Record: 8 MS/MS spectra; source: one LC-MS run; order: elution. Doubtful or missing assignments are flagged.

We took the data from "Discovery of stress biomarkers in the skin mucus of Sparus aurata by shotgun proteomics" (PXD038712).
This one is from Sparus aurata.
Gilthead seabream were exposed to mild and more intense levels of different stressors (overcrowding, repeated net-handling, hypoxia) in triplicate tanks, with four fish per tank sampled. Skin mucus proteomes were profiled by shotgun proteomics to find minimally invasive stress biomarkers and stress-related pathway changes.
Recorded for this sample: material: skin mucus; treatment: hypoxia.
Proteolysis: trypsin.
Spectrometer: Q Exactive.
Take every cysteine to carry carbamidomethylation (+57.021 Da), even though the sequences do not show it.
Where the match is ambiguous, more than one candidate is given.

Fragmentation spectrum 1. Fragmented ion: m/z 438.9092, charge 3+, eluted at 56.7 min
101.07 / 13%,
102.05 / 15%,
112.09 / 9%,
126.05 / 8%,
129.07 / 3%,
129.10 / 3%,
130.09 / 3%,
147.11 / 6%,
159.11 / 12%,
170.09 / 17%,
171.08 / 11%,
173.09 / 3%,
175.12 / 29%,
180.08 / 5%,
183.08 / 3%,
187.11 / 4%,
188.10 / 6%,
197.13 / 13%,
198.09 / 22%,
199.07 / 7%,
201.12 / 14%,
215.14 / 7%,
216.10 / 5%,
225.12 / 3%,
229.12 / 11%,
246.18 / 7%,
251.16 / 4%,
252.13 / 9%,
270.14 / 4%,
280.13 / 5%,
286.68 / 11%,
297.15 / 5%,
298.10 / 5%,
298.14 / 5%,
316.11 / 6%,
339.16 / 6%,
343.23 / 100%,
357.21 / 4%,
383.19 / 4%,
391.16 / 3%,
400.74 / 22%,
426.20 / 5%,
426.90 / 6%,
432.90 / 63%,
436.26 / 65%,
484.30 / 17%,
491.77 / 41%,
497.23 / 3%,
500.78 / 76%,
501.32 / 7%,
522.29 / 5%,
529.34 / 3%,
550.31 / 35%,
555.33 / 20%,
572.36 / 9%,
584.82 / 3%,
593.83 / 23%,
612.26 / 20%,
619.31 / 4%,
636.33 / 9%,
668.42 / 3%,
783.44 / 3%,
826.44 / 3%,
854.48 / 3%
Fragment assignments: y1 (175.12), y4 (501.32), y4++ (251.16), y5 (572.36), y5++ (286.68), y6++ (343.23), y7++ (400.74), y8++ (436.26), y9++ (500.78), y10++ (550.31), y11++ (593.83), b2 (216.10), y4-NH3 (484.30), y5-NH3 (555.33), y6-NH3 (668.42), y7-NH3 (783.44), y8-NH3 (854.48), y9-H2O++ (491.77), y11-H2O++ (584.82), b2-H2O (198.09), b2-NH3 (199.07), b3-H2O (297.15), b3-NH3 (298.14), b4-H2O (426.20), b5-H2O (497.23), b6-H2O (612.26), a1 (101.07), a2 (188.10), precursor-H2O+++ (432.90), internal-AG (129.07), internal-SV-CO (159.11), internal-SV (187.11), internal-VE-CO (201.12), internal-VE (229.12), internal-EAD-H2O (298.10), internal-EAD (316.11), imm(E) (102.05), imm(R-NH3) (112.09)
Peptide: QSVEADIAGLRR (almost certain)
Modified residues: none | Explained intensity: 82% | Cleavages seen: 9 of 11 | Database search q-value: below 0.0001

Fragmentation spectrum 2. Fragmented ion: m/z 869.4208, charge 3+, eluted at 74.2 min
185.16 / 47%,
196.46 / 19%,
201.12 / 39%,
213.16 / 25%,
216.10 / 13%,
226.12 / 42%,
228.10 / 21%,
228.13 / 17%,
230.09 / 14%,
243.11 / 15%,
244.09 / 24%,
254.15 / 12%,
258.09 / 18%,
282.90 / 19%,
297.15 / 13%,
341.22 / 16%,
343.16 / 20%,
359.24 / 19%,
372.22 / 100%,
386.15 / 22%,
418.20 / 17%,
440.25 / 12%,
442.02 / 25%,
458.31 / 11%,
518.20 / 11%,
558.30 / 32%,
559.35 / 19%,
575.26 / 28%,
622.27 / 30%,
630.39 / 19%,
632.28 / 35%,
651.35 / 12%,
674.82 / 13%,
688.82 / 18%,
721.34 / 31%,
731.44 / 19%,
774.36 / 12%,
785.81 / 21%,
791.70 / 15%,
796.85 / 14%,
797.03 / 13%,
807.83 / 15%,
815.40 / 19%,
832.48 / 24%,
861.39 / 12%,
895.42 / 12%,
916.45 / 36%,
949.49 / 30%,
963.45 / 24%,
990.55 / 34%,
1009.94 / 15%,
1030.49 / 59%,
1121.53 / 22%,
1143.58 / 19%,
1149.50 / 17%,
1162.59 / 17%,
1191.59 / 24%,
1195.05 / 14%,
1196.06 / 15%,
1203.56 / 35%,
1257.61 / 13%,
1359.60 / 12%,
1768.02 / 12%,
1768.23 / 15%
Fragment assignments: y3 (372.22), y4 (558.30), y6 (815.40), y7 (916.45), y8 (1030.49), y9 (1143.58), y10 (1257.61), y20++ (1203.56), b2 (201.12), y20-NH3++ (1195.05), internal-PCQ (386.15), internal-PCQVH (622.27), internal-PCQVHV (721.34)
Peptide: SLPCQVHVNQGENLNTEQWPQK (highly likely)
Modified residues: only the fixed ones | Explained intensity: 32% | Cleavages seen: 8 of 21 | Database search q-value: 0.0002

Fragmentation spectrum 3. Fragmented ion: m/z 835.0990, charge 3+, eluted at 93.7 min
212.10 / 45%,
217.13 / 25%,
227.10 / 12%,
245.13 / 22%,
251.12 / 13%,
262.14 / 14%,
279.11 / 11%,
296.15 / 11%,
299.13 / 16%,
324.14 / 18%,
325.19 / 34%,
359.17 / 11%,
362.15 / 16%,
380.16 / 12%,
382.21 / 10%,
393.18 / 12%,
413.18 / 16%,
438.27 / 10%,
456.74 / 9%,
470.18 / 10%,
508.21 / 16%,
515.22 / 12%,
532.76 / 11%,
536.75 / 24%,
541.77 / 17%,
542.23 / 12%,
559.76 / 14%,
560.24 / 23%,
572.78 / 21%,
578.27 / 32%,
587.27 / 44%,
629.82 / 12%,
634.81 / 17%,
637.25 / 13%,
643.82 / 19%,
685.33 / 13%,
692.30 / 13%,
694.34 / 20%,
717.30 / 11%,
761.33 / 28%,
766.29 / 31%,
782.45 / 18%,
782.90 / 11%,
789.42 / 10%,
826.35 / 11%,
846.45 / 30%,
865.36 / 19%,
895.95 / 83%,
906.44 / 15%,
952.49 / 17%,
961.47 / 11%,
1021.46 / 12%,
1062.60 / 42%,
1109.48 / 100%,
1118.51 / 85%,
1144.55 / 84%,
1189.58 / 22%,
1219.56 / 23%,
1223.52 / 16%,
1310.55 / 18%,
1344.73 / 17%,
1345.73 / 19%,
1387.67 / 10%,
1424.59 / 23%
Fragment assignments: y10 (1062.60), y16++ (782.90), y18++ (895.95), y19++ (952.49), b5-NH3 (470.18)
Peptide: SSTPNLLPEGGETSAPAHASLTLPR (about even)

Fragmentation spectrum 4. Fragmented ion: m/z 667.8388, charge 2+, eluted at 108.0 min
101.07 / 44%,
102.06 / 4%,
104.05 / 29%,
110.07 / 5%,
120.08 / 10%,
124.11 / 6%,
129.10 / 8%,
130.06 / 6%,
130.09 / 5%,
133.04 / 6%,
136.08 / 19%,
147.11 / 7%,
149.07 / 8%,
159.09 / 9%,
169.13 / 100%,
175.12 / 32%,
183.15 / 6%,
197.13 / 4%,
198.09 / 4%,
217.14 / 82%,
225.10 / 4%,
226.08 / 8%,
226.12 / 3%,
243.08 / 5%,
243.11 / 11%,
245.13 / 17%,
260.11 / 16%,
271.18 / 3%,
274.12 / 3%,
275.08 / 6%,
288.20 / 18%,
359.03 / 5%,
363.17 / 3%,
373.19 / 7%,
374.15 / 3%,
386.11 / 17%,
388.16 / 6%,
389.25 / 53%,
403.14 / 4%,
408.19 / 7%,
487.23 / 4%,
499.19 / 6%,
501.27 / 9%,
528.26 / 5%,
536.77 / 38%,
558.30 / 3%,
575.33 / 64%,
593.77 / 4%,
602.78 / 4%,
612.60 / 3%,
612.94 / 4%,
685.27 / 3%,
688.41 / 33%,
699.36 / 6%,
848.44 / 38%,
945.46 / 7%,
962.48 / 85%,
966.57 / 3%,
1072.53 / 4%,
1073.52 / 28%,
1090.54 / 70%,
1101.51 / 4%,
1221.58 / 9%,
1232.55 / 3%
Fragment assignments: y1 (175.12), y2 (288.20), y3 (389.25), y4 (575.33), y5 (688.41), y6 (848.44), y7 (962.48), y8 (1090.54), y9 (1221.58), b2 (245.13), b3 (373.19), b4 (487.23), y2-NH3 (271.18), y4-NH3 (558.30), y7-NH3 (945.46), y8-H2O (1072.53), y8-NH3 (1073.52), y8-H2O++ (536.77), y9-NH3++ (602.78), a2 (217.14), internal-QN (243.11), internal-MQ (260.11), internal-CL (274.12), internal-NC (275.08), internal-MQN (374.15), internal-NCL (388.16), internal-QNC (403.14), imm(Q) (101.07), imm(M) (104.05), imm(C(cam)) (133.04), imm(W) (159.09)
Peptide: LMQNCLWTLR (almost certain)
Modified residues: only the fixed ones | Explained intensity: 71% | Cleavages seen: 9 of 9 | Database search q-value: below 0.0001

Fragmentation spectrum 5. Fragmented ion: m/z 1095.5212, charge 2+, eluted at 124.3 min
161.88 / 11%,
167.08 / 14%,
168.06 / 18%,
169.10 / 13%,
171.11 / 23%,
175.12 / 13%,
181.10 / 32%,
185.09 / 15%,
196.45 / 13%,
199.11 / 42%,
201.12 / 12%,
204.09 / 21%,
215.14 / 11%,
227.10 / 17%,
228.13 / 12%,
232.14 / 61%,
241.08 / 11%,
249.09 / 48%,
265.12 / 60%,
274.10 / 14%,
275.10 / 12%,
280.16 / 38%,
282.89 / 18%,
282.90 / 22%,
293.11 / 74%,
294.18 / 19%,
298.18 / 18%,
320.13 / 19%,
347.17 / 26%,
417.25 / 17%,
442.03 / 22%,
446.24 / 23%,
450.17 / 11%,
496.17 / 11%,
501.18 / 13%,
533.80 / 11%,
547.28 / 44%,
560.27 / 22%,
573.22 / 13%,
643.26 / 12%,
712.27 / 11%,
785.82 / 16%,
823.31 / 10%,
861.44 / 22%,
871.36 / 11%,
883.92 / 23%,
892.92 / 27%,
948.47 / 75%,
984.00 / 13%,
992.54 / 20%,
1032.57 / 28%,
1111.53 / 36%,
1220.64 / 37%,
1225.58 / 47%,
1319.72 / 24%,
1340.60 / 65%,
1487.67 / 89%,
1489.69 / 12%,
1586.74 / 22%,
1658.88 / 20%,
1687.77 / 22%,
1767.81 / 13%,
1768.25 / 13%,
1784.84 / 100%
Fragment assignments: y1 (175.12), y2 (232.14), y3 (347.17), y4 (446.24), y5 (547.28), y8 (861.44), y9 (948.47), y10 (1111.53), y11 (1225.58), y12 (1340.60), y13 (1487.67), y14 (1586.74), y15 (1687.77), y16 (1784.84), y16++ (892.92), b2 (293.11), y16-NH3 (1767.81), y16-H2O++ (883.92), b2-H2O (275.10), a2 (265.12), internal-PT-CO (171.11), internal-PT-H2O (181.10), internal-PT (199.11), internal-TV (201.12), internal-QV (228.13), internal-PTV-H2O (280.16), internal-PTV (298.18), internal-PTVFD (560.27)
Peptide: EYIPTVFDNYSSQVTVDGR (almost certain)
Modified residues: none | Explained intensity: 63% | Cleavages seen: 15 of 18 | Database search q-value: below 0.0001

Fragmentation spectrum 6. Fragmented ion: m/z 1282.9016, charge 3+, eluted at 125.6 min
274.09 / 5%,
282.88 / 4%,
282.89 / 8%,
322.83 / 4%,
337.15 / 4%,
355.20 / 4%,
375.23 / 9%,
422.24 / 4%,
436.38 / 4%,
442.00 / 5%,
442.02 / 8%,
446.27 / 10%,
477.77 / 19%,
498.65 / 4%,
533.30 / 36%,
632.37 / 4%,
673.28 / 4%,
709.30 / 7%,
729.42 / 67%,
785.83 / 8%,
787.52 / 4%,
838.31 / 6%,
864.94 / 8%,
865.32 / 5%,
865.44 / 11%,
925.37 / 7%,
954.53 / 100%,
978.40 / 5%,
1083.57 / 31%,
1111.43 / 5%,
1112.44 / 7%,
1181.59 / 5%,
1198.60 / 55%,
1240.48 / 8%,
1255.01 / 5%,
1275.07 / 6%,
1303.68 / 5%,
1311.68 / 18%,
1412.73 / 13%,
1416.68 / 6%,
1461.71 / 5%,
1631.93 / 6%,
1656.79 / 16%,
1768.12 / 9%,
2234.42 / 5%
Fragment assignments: y3 (375.23), y4 (446.27), y5 (533.30), y6 (632.37), y7 (729.42), y9 (954.53), y9++ (477.77), y10 (1083.57), y11 (1198.60), y12 (1311.68), y13 (1412.73), y15 (1656.79), b6 (709.30), b8 (925.37), b10 (1111.43), b11 (1240.48), b9-H2O (978.40), internal-PVSA (355.20), b10 isotope (1112.44)
Peptide: LTSDYEDTADEGGTYTDNELDETLDEPQPVSAISR (highly likely)
Modified residues: none | Explained intensity: 74% | Cleavages seen: 15 of 34 | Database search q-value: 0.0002

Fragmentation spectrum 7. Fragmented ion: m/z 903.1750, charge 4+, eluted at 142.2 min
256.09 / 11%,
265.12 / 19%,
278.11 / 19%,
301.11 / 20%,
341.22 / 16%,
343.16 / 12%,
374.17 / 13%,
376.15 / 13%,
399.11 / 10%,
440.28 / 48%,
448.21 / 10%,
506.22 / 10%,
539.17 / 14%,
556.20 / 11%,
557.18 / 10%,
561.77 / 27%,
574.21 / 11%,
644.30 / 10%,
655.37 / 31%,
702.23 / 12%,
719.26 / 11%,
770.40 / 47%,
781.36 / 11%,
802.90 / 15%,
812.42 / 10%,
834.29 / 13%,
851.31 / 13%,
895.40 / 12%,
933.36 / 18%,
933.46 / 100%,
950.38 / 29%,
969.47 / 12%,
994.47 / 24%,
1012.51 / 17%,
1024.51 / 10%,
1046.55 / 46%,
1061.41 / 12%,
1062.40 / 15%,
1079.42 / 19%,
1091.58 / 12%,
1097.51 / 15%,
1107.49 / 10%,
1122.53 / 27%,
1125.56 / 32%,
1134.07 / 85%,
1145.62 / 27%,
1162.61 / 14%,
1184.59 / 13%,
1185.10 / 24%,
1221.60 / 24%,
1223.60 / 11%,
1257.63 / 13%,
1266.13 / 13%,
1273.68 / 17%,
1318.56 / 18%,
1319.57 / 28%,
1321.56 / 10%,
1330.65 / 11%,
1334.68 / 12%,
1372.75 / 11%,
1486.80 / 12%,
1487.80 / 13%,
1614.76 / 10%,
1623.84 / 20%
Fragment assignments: y4 (440.28), y6 (655.37), y7 (770.40), y8 (933.46), y9 (1046.55), y10 (1145.62), y11 (1273.68), y12 (1372.75), y13 (1486.80), y14 (1623.84), y14++ (812.42), y20++ (1134.07), y21++ (1184.59), y22++ (1266.13), y23++ (1330.65), b3 (301.11), b6 (574.21), b8 (851.31), b9 (950.38), b10 (1079.42), y20-NH3++ (1125.56), b4-NH3 (399.11), b6-H2O (556.20), b6-NH3 (557.18), b7-H2O (719.26), b8-NH3 (834.29), b9-NH3 (933.36), b10-H2O (1061.41), b10-NH3 (1062.40), internal-TY (265.12), internal-YN (278.11), internal-QVL (341.22), internal-NVE (343.16), internal-PFE (374.17), internal-YNVE (506.22), internal-PFENGV (644.30), y21++ isotope (1185.10), y13 isotope (1487.80)
Peptide: DNADGTYNVEYTPFENGVHNVQVLYDNTPVPK (almost certain)
Modified residues: none | Explained intensity: 68% | Cleavages seen: 17 of 31 | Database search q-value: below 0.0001

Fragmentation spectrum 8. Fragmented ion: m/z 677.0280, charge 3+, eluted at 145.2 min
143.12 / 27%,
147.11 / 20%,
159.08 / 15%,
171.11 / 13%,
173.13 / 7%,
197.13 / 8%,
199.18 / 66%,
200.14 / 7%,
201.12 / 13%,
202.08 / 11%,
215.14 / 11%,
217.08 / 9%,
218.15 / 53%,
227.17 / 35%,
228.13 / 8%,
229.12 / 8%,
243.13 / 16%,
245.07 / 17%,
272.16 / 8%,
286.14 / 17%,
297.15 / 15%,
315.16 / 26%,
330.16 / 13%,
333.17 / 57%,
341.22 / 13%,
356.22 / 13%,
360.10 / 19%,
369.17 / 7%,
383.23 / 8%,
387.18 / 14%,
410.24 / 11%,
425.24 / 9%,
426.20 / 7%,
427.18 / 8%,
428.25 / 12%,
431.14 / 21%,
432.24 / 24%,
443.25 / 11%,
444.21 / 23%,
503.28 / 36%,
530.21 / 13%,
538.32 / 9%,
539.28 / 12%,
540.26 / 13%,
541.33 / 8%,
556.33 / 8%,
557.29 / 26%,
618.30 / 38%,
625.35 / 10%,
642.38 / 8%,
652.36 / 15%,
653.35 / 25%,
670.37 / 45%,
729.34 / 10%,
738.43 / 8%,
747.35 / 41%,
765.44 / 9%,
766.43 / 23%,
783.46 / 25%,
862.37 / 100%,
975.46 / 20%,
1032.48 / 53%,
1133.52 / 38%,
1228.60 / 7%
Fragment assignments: y1 (147.11), y2 (218.15), y3 (333.17), y4 (432.24), y5 (503.28), y6 (618.30), y7 (747.35), y8 (862.37), y9 (975.46), y10 (1032.48), y11 (1133.52), b2 (227.17), b3 (341.22), b4 (428.25), b5 (541.33), b6 (670.37), b7 (783.46), y2-H2O (200.14), y2-NH3 (201.12), y3-H2O (315.16), y7-H2O (729.34), y12-H2O (1228.60), b4-H2O (410.24), b6-H2O (652.36), b6-NH3 (653.35), b7-H2O (765.44), b7-NH3 (766.43), a2 (199.18), a6 (642.38), internal-GL-CO (143.12), internal-TG (159.08), internal-GL (171.11), internal-LT-H2O (197.13), internal-NS (202.08), internal-LT (215.14), internal-DE-CO (217.08), internal-LN (228.13), internal-LD (229.12), internal-LE (243.13), internal-DE (245.07), internal-LTG (272.16), internal-GLD (286.14), internal-SLE (330.16), internal-LEL (356.22), internal-DED (360.10), internal-TGLD (387.18), internal-DEDA (431.14), internal-SLEL (443.25), internal-NSLE (444.21)
Peptide: ILNSLELLTGLDEDAVDAK (almost certain)
Modified residues: none | Explained intensity: 88% | Cleavages seen: 17 of 18 | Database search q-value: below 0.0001